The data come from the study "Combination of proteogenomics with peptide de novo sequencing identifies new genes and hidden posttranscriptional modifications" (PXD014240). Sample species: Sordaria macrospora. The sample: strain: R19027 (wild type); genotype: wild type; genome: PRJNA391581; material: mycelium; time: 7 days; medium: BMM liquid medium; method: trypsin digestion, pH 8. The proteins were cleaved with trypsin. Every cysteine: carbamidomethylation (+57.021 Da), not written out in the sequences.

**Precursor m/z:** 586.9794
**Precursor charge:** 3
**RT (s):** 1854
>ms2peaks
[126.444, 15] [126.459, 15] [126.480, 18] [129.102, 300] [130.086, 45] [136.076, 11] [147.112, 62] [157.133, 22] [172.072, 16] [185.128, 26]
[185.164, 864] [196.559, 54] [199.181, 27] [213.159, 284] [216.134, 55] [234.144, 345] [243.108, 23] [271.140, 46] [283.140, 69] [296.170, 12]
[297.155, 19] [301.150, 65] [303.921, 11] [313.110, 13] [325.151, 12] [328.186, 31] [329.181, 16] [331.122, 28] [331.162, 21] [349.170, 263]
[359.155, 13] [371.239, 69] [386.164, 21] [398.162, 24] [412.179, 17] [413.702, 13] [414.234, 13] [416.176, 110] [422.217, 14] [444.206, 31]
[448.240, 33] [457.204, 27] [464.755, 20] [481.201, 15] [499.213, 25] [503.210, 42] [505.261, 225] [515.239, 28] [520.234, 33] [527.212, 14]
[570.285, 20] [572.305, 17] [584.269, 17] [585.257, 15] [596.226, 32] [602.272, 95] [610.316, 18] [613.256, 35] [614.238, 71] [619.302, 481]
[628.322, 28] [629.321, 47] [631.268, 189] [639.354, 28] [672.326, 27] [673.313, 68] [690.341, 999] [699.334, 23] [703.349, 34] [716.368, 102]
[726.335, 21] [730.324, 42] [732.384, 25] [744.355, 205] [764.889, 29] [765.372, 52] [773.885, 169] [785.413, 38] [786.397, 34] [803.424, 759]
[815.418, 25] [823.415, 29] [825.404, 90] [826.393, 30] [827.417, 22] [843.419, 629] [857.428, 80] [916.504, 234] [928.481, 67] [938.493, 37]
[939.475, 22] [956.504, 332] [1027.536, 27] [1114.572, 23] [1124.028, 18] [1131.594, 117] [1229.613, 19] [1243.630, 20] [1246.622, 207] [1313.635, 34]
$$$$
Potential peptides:
#1 IVDGKDSQILANGVDSK (confidence 0.99)
Modifications: none
Formula: C74H127N21O28
Source protein: 40S ribosomal protein S18 (SMACR_01909, A0A8S8ZZK7)
Location: 92-108
Taxon: Sordaria macrospora
Measured neutral mass: 1757.916 Da
Specificity: one end was not made by the enzyme
Order not shown by the fragments: G4-K5, S7-Q8
Peaks accounted for: y(7) 690.341, a(2) 185.164, y(8) 803.424, b(8) 843.419, y(6) 619.302, y(2) 234.144, b(9) 956.504, y(1)-H2O 129.102, b(2) 213.159, y(3) 349.170, y(9) 916.504, y(5) 505.261, y(12) 1246.622, y(15)(2+) 773.885, y(11) 1131.594, internal DGKD 416.176, y(14)(2+) 716.368, y(6)-NH3 602.272, b(8)-H2O 825.404, y(7)-NH3 673.313, y(6)-H2O(2+) 301.150, y(1) 147.112, y(2)-H2O 216.134, y(15)-NH3(2+) 765.372, internal NGV 271.140, y(1)-NH3 130.086, y(8)-H2O 785.413, b(9)-H2O 938.493, y(8)-NH3 786.397, y(4) 448.240, internal DSQI 444.206, b(3) 328.186, b(8)-NH3 826.393, y(15)-H2O(2+) 764.889, y(16)(2+) 823.415, b(6) 628.322, internal DSQ 331.122, y(7)-H2O 672.326, y(10)-NH3 1027.536, internal LA 185.128, a(8) 815.418, internal ANG 243.108, y(11)-NH3 1114.572, b(9)-NH3 939.475, internal LA-CO 157.133, y(3)-H2O 331.162, internal NGVD 386.164, y(12)-NH3 1229.613, b(6)-H2O 610.316, internal NG 172.072, internal SQI 329.181, b(8)(2+) 422.217, internal DSQ-H2O 313.110, b(8)-NH3(2+) 413.702, internal GVDS 359.155